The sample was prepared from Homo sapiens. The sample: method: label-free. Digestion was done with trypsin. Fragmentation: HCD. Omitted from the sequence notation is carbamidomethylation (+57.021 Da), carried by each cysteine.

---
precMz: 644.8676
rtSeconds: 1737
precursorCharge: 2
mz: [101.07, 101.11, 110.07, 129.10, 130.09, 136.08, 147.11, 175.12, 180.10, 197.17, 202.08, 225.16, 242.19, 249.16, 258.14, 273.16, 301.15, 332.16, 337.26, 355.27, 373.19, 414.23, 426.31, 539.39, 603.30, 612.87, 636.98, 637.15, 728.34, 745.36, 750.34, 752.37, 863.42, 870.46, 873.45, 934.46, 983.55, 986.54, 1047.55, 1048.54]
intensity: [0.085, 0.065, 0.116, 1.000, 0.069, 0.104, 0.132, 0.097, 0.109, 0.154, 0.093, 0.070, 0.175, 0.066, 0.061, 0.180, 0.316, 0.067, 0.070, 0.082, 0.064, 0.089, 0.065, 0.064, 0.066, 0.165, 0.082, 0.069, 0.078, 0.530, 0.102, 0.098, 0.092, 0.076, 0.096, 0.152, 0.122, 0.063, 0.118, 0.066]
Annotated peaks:
147.11  y1 +K
603.30  y5
750.34  y6 +M[Oxidation]
863.42  y7 +L
934.46  y8 +A
1047.55  y9 +L
242.19  b2 +KL
355.27  b3 +L
426.31  b4 +A
539.39  b5 +L
129.10  y1-H2O
130.09  y1-NH3
258.14  y2-NH3
870.46  y8-CH4SO
983.55  y9-CH4SO
225.16  b2-NH3
337.26  b3-H2O
101.11  a1
612.87  precursor-CH4SO^2+
332.16  ALM[Oxidation] internal
101.07  imm. Q
Sequences that fit:
* KLLALM[Oxidation]AQEQK, near certain
Monoisotopic mass: 1287.7221 Da; Matched intensity: 54%; Cleavages seen: 6 of 10; Taxon: Homo sapiens; Precursor neutral mass: 1287.721 Da; Order not fixed by the main ion series: K1-L2, A7-Q10